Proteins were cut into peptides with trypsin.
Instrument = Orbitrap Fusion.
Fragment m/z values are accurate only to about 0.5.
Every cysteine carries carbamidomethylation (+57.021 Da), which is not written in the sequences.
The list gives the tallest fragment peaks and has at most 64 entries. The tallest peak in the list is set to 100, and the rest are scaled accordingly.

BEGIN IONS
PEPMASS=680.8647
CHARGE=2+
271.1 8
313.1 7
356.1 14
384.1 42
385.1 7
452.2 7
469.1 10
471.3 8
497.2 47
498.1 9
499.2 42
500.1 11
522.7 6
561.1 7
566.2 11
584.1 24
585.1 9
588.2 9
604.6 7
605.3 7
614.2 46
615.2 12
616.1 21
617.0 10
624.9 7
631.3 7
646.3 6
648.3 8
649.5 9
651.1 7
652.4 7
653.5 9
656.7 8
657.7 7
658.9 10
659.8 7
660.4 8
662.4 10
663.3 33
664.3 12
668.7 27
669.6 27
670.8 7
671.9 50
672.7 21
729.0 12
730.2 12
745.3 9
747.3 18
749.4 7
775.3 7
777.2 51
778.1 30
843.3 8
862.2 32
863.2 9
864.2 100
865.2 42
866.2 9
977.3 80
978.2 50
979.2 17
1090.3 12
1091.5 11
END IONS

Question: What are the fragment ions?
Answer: 499.2 (y4), 614.2 (y5), 777.2 (y6), 864.2 (y7), 977.3 (y8), 1090.3 (y9), 384.1 (b5), 497.2 (b6), 584.1 (b7), 747.3 (b8), 862.2 (b9), 566.2 (b7-H2O), 356.1 (a5), 469.1 (a6), 671.9 (precursor-H2O 2+), 498.1 (b6 iso1), 500.1 (y4 iso1), 585.1 (b7 iso1), 615.2 (y5 iso1), 778.1 (y6 iso1), 863.2 (b9 iso1), 865.2 (y7 iso1), 978.2 (y8 iso1), 1091.5 (y9 iso1)

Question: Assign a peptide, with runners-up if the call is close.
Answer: AAGAILSYDPNLR
Reliability: high

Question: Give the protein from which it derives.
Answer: fructokinase (KP509_12G042500, A0A8T2TL62), residues 249 to 261.

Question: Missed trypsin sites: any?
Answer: Zero missed sites.